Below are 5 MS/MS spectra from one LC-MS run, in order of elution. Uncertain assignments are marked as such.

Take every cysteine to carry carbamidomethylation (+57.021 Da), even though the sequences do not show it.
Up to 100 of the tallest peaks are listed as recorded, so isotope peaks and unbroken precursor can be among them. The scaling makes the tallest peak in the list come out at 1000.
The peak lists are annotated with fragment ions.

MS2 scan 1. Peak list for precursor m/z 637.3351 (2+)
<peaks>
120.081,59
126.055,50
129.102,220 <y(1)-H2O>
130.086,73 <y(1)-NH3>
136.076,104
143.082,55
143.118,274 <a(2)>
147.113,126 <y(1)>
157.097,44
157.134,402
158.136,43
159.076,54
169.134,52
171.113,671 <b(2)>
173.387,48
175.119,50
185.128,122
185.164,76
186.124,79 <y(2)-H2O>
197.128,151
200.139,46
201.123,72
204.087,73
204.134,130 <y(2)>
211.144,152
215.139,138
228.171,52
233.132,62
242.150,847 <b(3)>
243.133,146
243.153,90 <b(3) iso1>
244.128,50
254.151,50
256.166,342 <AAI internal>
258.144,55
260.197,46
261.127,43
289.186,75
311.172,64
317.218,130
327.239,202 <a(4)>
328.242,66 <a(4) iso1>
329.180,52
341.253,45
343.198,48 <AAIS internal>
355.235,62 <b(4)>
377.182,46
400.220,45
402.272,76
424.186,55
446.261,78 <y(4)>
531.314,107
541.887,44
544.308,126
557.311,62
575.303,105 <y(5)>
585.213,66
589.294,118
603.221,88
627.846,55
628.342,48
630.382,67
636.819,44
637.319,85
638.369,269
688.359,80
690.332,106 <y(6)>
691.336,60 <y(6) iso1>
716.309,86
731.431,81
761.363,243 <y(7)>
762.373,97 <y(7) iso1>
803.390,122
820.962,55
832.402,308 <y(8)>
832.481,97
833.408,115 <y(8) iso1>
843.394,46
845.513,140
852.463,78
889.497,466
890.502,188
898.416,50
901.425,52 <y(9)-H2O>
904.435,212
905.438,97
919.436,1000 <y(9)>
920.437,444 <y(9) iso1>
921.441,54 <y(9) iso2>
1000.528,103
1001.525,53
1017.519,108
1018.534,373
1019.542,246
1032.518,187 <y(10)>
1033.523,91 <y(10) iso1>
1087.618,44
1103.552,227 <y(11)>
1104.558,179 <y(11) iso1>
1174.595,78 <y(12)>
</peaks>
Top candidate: VAAISAADEE(+14.02)VGK
Estimated confidence: about even, 40%
Other possibilities: something unlisted [about even, 60%]

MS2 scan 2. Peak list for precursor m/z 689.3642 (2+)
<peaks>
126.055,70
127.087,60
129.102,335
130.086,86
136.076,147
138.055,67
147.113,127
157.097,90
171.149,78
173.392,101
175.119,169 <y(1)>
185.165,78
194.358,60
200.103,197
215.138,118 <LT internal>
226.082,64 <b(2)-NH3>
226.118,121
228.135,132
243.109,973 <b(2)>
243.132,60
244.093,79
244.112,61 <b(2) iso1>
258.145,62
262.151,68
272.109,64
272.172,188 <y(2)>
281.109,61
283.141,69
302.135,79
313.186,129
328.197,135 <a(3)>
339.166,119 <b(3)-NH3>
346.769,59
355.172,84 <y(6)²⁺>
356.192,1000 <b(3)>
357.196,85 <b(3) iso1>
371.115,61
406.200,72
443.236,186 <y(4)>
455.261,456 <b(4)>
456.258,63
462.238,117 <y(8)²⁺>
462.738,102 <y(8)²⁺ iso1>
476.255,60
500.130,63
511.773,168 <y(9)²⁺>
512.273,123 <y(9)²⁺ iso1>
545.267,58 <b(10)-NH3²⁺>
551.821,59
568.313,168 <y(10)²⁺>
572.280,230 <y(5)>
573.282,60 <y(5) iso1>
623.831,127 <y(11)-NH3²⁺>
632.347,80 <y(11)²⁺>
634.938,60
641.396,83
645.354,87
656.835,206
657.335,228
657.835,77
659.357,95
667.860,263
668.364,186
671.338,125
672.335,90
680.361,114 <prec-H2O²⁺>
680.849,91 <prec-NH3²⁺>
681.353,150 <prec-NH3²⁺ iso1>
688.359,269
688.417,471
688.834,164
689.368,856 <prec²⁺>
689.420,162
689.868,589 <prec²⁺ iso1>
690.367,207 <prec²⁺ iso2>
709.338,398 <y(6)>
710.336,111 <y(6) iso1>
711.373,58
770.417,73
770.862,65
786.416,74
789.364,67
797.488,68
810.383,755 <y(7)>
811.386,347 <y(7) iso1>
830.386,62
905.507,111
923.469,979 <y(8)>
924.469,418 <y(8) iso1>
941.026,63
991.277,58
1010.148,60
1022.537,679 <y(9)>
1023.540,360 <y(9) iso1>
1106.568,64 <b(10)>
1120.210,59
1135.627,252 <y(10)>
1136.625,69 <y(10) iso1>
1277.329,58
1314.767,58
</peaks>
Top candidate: (+43.01)-AQIVLTHEGNPR
Estimated confidence: highly likely, 85%
Other possibilities: something unlisted [less likely, 15%]

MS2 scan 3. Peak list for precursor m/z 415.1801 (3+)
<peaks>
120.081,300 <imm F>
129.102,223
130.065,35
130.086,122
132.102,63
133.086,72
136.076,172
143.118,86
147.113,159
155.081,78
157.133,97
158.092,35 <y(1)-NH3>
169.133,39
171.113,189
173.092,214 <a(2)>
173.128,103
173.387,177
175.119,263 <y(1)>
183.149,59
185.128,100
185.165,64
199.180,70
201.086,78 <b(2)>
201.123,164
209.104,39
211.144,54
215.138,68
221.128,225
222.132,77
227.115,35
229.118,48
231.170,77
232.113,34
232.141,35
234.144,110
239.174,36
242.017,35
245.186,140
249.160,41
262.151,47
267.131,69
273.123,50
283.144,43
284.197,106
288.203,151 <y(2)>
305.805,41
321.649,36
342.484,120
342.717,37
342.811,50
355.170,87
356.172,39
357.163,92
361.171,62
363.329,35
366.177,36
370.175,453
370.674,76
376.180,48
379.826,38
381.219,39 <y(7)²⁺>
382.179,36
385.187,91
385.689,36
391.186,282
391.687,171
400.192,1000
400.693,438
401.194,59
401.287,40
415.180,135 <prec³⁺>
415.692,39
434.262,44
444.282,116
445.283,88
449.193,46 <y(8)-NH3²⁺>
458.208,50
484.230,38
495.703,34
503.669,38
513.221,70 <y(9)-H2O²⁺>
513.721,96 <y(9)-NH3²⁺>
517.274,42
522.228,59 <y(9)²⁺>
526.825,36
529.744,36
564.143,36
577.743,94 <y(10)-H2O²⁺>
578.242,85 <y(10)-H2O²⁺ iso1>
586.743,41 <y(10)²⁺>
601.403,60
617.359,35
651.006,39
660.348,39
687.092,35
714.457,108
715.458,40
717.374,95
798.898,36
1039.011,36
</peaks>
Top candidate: AEEDPAFASIR with a calcium ion in place of two protons (+37.947 Da) (unlocalised)
Estimated confidence: about even, 45%
Other possibilities: something unlisted [about even, 55%]

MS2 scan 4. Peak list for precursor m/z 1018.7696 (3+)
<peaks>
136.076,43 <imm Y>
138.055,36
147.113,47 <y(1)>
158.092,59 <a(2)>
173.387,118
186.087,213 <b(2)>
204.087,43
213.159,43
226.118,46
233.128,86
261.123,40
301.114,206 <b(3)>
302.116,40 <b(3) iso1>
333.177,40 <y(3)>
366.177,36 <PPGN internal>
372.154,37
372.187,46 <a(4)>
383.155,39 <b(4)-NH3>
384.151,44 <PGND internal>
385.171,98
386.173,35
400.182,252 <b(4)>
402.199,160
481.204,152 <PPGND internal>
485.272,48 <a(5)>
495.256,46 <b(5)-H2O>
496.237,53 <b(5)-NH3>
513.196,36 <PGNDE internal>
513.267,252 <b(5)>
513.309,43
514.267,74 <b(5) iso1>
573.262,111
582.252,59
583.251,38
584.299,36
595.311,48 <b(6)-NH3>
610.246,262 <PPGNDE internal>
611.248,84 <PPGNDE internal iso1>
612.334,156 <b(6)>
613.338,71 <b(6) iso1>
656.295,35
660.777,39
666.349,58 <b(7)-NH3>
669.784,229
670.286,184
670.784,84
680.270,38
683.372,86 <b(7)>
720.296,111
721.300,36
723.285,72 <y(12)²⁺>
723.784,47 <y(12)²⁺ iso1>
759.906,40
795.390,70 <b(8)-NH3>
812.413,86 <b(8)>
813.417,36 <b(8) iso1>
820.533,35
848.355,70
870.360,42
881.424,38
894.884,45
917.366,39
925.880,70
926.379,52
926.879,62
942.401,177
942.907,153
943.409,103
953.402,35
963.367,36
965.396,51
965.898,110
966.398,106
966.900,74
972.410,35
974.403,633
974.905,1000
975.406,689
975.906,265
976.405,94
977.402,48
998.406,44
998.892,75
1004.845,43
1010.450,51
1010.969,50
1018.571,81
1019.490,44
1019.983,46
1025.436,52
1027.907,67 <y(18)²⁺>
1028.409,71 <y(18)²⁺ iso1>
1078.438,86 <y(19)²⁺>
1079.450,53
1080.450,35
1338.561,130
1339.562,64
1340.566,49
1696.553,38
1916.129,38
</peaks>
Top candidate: NADVLVAESTPPGNDEP(+15.99)YTEQM(+15.99)GNCGEK
Estimated confidence: less likely, 15%
Other possibilities: NADVLVAESTPP(+15.99)GNDEPYTEQM(+15.99)GNCGEK [less likely, 15%]; something unlisted [more likely than not, 70%]

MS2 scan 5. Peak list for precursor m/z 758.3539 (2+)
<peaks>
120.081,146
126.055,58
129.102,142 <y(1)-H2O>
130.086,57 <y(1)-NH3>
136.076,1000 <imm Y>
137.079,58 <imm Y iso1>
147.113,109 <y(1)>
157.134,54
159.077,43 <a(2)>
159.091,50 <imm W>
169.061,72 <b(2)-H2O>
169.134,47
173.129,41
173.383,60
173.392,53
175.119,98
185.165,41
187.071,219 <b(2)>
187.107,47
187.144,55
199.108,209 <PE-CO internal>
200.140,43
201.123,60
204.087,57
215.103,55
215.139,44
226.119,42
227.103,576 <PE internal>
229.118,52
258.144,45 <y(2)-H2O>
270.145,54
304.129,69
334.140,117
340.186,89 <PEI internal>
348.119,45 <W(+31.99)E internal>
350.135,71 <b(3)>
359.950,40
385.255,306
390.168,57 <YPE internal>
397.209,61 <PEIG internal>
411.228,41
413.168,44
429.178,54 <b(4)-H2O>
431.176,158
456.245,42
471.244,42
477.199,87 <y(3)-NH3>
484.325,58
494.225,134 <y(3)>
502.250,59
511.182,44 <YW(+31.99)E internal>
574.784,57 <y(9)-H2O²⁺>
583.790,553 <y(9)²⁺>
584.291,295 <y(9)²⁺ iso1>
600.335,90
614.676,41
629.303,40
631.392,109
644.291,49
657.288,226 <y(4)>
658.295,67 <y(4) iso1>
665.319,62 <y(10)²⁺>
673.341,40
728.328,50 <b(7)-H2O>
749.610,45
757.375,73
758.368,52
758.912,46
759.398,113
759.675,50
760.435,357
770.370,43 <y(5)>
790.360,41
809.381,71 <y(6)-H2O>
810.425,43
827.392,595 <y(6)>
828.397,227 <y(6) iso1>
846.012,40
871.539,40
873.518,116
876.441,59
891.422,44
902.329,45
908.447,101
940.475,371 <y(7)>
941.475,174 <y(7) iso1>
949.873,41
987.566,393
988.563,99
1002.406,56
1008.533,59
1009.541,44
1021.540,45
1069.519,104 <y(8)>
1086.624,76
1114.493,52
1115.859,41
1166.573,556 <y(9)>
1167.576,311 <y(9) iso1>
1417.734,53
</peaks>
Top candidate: EGYPEIGLYW(+31.99)EK
Estimated confidence: highly likely, 90%
Other possibilities: none in contention

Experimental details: Label-free metaproteomics of stool microbes from healthy volunteers and ulcerative colitis patients, run in parallel with 16S rRNA sequencing, to find proteins differing between the groups. A subset of samples was also enriched with a biotinylated fluorophosphonate probe to profile active serine hydrolases. The sample: organism: human gut microbiota; material: fecal microbes (stool). Peptides were generated by digestion with trypsin. Fragment spectra were generated by HCD and measured on Orbitrap Fusion.